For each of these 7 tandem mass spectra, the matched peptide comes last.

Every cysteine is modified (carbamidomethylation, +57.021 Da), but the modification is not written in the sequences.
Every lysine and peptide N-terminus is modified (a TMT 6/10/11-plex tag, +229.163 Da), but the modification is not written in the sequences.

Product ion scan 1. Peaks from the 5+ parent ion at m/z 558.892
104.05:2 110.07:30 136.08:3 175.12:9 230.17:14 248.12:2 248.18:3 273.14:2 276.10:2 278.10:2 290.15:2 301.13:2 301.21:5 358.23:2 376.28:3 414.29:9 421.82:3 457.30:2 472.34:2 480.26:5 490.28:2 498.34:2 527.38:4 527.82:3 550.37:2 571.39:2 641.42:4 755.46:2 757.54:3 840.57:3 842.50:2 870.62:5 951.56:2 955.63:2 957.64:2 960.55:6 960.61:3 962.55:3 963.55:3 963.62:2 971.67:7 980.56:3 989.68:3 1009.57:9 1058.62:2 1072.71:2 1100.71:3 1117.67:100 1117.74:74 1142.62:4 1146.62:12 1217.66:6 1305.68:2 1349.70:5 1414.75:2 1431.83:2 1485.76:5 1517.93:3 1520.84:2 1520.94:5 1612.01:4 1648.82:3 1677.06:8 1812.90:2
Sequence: ALLNNSHYYHMAHGKDFASR
ID confidence: near certain
What each peak is:
104.05 2 imm. M
110.07 30 imm. H
136.08 3 imm. Y
175.12 9 y1
230.17 14 intact tag
248.12 2 ?
248.18 3 ?
273.14 2 ?
276.10 2 ?
278.10 2 ?
290.15 2 ?
301.13 2 ?
301.21 5 b1
358.23 2 ?
376.28 3 ?
414.29 9 b2
421.82 3 ?
457.30 2 ?
472.34 2 ?
480.26 5 y4
490.28 2 b7(2+)
498.34 2 ?
527.38 4 b3
527.82 3 ?
550.37 2 ?
571.39 2 ?
641.42 4 b4
755.46 2 b5
757.54 3 ?
840.57 3 ?
842.50 2 b6
870.62 5 ?
951.56 2 ?
955.63 2 ?
957.64 2 ?
960.55 6 ?
960.61 3 ?
962.55 3 ?
963.55 3 ?
963.62 2 ?
971.67 7 ?
980.56 3 ?
989.68 3 ?
1009.57 9 y7
1058.62 2 ?
1072.71 2 ?
1100.71 3 ?
1117.67 100 ?
1117.74 74 ?
1142.62 4 b8
1146.62 12 y8
1217.66 6 y9
1305.68 2 b9
1349.70 5 ?
1414.75 2 ?
1431.83 2 ?
1485.76 5 y11
1517.93 3 ?
1520.84 2 ?
1520.94 5 ?
1612.01 4 ?
1648.82 3 y12
1677.06 8 ?
1812.90 2 ?

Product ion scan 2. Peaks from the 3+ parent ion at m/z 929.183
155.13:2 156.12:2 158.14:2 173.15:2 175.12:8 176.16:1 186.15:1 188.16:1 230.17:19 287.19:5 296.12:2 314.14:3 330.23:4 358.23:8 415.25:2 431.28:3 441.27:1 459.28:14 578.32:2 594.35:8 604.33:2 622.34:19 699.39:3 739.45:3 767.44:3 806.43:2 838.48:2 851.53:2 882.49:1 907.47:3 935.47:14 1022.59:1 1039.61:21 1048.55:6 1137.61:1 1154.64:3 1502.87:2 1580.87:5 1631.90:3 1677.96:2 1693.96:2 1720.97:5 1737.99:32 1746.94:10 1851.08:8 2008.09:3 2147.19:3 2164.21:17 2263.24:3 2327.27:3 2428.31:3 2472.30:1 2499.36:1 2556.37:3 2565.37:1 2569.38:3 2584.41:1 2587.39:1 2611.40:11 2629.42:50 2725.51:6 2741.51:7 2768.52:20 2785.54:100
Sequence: GATYPSEIPKEDSTTFAKR
ID confidence: near certain
What each peak is:
155.13 2 ?
156.12 2 ?
158.14 2 ?
173.15 2 ?
175.12 8 y1
176.16 1 ?
186.15 1 ?
188.16 1 ?
230.17 19 intact tag
287.19 5 b1
296.12 2 PSE-H2O internal
314.14 3 PSE internal
330.23 4 a2
358.23 8 b2
415.25 2 ?
431.28 3 a3
441.27 1 b3-H2O
459.28 14 b3
578.32 2 ?
594.35 8 a4
604.33 2 b4-H2O
622.34 19 b4
699.39 3 PKED internal
739.45 3 ?
767.44 3 ?
806.43 2 b6
838.48 2 ?
851.53 2 y5
882.49 1 ?
907.47 3 a7
935.47 14 b7
1022.59 1 y7-NH3
1039.61 21 y7
1048.55 6 b8
1137.61 1 y8-NH3
1154.64 3 y8
1502.87 2 b10
1580.87 5 ?
1631.90 3 b11
1677.96 2 ?
1693.96 2 ?
1720.97 5 y11-NH3
1737.99 32 y11
1746.94 10 b12
1851.08 8 y12
2008.09 3 ?
2147.19 3 y15-NH3
2164.21 17 y15
2263.24 3 ?
2327.27 3 y16
2428.31 3 y17
2472.30 1 ?
2499.36 1 y18
2556.37 3 ?
2565.37 1 ?
2569.38 3 ?
2584.41 1 ?
2587.39 1 ?
2611.40 11 ?
2629.42 50 ?
2725.51 6 ?
2741.51 7 ?
2768.52 20 ?
2785.54 100 precursor

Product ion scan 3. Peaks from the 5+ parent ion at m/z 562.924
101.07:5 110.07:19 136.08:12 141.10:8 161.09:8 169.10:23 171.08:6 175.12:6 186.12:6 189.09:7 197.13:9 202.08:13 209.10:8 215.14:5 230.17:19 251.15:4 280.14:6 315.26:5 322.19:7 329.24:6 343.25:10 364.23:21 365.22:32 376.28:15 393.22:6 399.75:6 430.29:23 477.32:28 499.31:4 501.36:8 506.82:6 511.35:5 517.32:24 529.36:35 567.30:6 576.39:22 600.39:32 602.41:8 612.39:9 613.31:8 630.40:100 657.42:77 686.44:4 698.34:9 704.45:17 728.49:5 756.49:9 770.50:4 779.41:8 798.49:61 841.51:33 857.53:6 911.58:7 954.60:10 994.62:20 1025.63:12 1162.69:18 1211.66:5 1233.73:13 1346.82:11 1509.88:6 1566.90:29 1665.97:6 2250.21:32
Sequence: ISVAGVTSSNVGYLAHAIHQVTK
ID confidence: near certain
What each peak is:
101.07 5 imm. Q
110.07 19 imm. H
136.08 12 imm. Y
141.10 8 ?
161.09 8 TS-CO internal
169.10 23 ?
171.08 6 TS-H2O internal
175.12 6 ?
186.12 6 ?
189.09 7 TS internal
197.13 9 ?
202.08 13 SN internal
209.10 8 AH internal
215.14 5 ?
230.17 19 intact tag
251.15 4 IH internal
280.14 6 AHA internal
315.26 5 a1
322.19 7 LAH internal
329.24 6 ?
343.25 10 b1
364.23 21 ?
365.22 32 ?
376.28 15 y1
393.22 6 LAHA internal
399.75 6 ?
430.29 23 b2
477.32 28 y2
499.31 4 ?
501.36 8 a3
506.82 6 ?
511.35 5 b3-H2O
517.32 24 ?
529.36 35 b3
567.30 6 ?
576.39 22 y3
600.39 32 b4
602.41 8 ?
612.39 9 ?
613.31 8 ?
630.40 100 ?
657.42 77 b5
686.44 4 y4-H2O
698.34 9 ?
704.45 17 y4
728.49 5 a6
756.49 9 b6
770.50 4 ?
779.41 8 ?
798.49 61 ?
841.51 33 y5
857.53 6 b7
911.58 7 ?
954.60 10 y6
994.62 20 ?
1025.63 12 y7
1162.69 18 y8
1211.66 5 ?
1233.73 13 y9
1346.82 11 y10
1509.88 6 y11
1566.90 29 y12
1665.97 6 y13
2250.21 32 ?

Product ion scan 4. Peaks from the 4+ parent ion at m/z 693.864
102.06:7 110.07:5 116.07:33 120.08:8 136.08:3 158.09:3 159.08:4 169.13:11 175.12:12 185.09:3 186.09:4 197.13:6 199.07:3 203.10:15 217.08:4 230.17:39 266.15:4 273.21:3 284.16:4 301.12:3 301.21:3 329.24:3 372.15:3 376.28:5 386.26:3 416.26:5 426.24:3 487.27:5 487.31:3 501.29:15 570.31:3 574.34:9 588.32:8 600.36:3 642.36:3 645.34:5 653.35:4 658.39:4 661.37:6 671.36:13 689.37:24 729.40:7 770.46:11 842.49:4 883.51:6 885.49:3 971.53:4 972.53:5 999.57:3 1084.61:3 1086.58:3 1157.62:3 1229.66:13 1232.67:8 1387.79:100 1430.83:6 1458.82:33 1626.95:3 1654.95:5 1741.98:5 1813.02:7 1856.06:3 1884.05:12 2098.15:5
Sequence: VGDSTPVSEKPVSAAVDANASESP
ID confidence: near certain
What each peak is:
102.06 7 imm. E
110.07 5 ?
116.07 33 y1
120.08 8 ?
136.08 3 ?
158.09 3 ?
159.08 4 ?
169.13 11 ?
175.12 12 ?
185.09 3 y2-H2O
186.09 4 ?
197.13 6 ?
199.07 3 ?
203.10 15 y2
217.08 4 ?
230.17 39 intact tag
266.15 4 PVS-H2O internal
273.21 3 ?
284.16 4 PVS internal
301.12 3 DAN internal
301.21 3 ?
329.24 3 b1
372.15 3 DANA internal
376.28 5 ?
386.26 3 b2
416.26 5 ?
426.24 3 PVSAA internal
487.27 5 ?
487.31 3 ?
501.29 15 b3
570.31 3 b4-H2O
574.34 9 SEK internal
588.32 8 b4
600.36 3 ?
642.36 3 ?
645.34 5 ?
653.35 4 ?
658.39 4 ?
661.37 6 a5
671.36 13 b5-H2O
689.37 24 b5
729.40 7 ?
770.46 11 PVSEK internal
842.49 4 ?
883.51 6 ?
885.49 3 b7
971.53 4 ?
972.53 5 b8
999.57 3 ?
1084.61 3 ?
1086.58 3 ?
1157.62 3 ?
1229.66 13 ?
1232.67 8 ?
1387.79 100 ?
1430.83 6 a10
1458.82 33 b10
1626.95 3 a12
1654.95 5 b12
1741.98 5 b13
1813.02 7 b14
1856.06 3 a15
1884.05 12 b15
2098.15 5 b17

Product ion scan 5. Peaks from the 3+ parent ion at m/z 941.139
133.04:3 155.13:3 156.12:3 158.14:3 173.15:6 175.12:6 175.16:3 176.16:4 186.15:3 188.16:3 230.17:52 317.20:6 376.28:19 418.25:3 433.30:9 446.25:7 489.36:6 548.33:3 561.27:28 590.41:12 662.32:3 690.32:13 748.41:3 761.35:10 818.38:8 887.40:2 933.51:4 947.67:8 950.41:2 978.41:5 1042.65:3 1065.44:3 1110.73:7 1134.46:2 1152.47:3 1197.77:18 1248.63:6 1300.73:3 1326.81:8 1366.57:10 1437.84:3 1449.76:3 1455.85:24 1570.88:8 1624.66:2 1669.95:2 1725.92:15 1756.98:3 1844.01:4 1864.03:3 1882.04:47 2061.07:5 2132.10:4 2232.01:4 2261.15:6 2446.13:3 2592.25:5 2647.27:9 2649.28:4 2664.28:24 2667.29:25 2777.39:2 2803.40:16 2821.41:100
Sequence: SEDEAGCSSVDEESYKTLK
ID confidence: near certain
What each peak is:
133.04 3 imm. C(cam)
155.13 3 ?
156.12 3 ?
158.14 3 ?
173.15 6 ?
175.12 6 ?
175.16 3 ?
176.16 4 ?
186.15 3 ?
188.16 3 ?
230.17 52 intact tag
317.20 6 b1
376.28 19 y1
418.25 3 a2
433.30 9 ?
446.25 7 b2
489.36 6 y2
548.33 3 ?
561.27 28 b3
590.41 12 y3
662.32 3 a4
690.32 13 b4
748.41 3 ?
761.35 10 b5
818.38 8 b6
887.40 2 ?
933.51 4 ?
947.67 8 y4
950.41 2 a7
978.41 5 b7
1042.65 3 ?
1065.44 3 b8
1110.73 7 y5
1134.46 2 b9-H2O
1152.47 3 b9
1197.77 18 y6
1248.63 6 ?
1300.73 3 ?
1326.81 8 y7
1366.57 10 b11
1437.84 3 y8-H2O
1449.76 3 ?
1455.85 24 y8
1570.88 8 y9
1624.66 2 b13
1669.95 2 y10
1725.92 15 ?
1756.98 3 y11
1844.01 4 y12
1864.03 3 ?
1882.04 47 ?
2061.07 5 y14
2132.10 4 y15
2232.01 4 b16
2261.15 6 y16
2446.13 3 b18
2592.25 5 ?
2647.27 9 ?
2649.28 4 ?
2664.28 24 ?
2667.29 25 ?
2777.39 2 ?
2803.40 16 ?
2821.41 100 precursor

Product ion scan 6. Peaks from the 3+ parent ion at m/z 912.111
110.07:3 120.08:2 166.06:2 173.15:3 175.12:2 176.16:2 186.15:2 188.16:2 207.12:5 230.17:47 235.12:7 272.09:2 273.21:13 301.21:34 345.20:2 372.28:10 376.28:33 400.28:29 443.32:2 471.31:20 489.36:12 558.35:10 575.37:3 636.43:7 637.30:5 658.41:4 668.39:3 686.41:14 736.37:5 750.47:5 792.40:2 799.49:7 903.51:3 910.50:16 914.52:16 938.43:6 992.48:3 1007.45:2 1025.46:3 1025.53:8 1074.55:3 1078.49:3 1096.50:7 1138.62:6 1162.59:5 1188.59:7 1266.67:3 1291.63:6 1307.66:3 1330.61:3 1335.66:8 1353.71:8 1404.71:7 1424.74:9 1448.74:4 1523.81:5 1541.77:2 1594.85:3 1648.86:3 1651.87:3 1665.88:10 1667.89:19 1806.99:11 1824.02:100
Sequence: DYEVSDSAPHLEGLAEFQENVR
ID confidence: very likely
What each peak is:
110.07 3 imm. H
120.08 2 imm. F
166.06 2 ?
173.15 3 ?
175.12 2 y1
176.16 2 ?
186.15 2 ?
188.16 2 ?
207.12 5 ?
230.17 47 intact tag
235.12 7 ?
272.09 2 ?
273.21 13 ?
301.21 34 ?
345.20 2 b1
372.28 10 ?
376.28 33 ?
400.28 29 ?
443.32 2 ?
471.31 20 ?
489.36 12 ?
558.35 10 ?
575.37 3 ?
636.43 7 ?
637.30 5 b3
658.41 4 ?
668.39 3 ?
686.41 14 ?
736.37 5 b4
750.47 5 ?
792.40 2 y6
799.49 7 ?
903.51 3 ?
910.50 16 ?
914.52 16 ?
938.43 6 b6
992.48 3 y8
1007.45 2 b7-H2O
1025.46 3 b7
1025.53 8 ?
1074.55 3 ?
1078.49 3 b8-H2O
1096.50 7 b8
1138.62 6 ?
1162.59 5 y10
1188.59 7 ?
1266.67 3 ?
1291.63 6 y11
1307.66 3 ?
1330.61 3 b10
1335.66 8 ?
1353.71 8 ?
1404.71 7 y12
1424.74 9 ?
1448.74 4 ?
1523.81 5 ?
1541.77 2 y13
1594.85 3 ?
1648.86 3 ?
1651.87 3 ?
1665.88 10 ?
1667.89 19 ?
1806.99 11 ?
1824.02 100 ?

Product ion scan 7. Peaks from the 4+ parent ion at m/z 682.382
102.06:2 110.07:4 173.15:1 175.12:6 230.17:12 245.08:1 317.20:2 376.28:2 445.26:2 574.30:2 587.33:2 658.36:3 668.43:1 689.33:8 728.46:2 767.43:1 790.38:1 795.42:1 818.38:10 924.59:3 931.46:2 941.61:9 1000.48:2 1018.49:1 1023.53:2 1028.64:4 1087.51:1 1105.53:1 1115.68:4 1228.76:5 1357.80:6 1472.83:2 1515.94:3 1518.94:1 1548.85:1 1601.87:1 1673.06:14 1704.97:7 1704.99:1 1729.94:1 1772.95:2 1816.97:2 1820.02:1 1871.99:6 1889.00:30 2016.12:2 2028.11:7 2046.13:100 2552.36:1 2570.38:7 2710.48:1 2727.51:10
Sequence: DLEAHIDSANKNRDEAIK
ID confidence: very likely
What each peak is:
102.06 2 imm. E
110.07 4 imm. H
173.15 1 ?
175.12 6 ?
230.17 12 intact tag
245.08 1 ?
317.20 2 a1
376.28 2 y1
445.26 2 ?
574.30 2 ?
587.33 2 b3
658.36 3 b4
668.43 1 ?
689.33 8 ?
728.46 2 ?
767.43 1 a5
790.38 1 ?
795.42 1 b5
818.38 10 ?
924.59 3 ?
931.46 2 ?
941.61 9 ?
1000.48 2 ?
1018.49 1 ?
1023.53 2 b7
1028.64 4 ?
1087.51 1 ?
1105.53 1 ?
1115.68 4 ?
1228.76 5 ?
1357.80 6 ?
1472.83 2 ?
1515.94 3 ?
1518.94 1 ?
1548.85 1 ?
1601.87 1 ?
1673.06 14 ?
1704.97 7 ?
1704.99 1 ?
1729.94 1 ?
1772.95 2 ?
1816.97 2 ?
1820.02 1 ?
1871.99 6 ?
1889.00 30 ?
2016.12 2 ?
2028.11 7 ?
2046.13 100 ?
2552.36 1 ?
2570.38 7 ?
2710.48 1 ?
2727.51 10 ?

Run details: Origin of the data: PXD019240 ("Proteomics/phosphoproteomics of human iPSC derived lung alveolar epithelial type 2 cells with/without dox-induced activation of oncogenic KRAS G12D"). The sample was prepared from Homo sapiens. Cleavage enzyme: trypsin. Acquisition was done on Q Exactive HF-X. Multiply charged fragments may be listed at their singly charged m/z, since the data were charge-deconvoluted.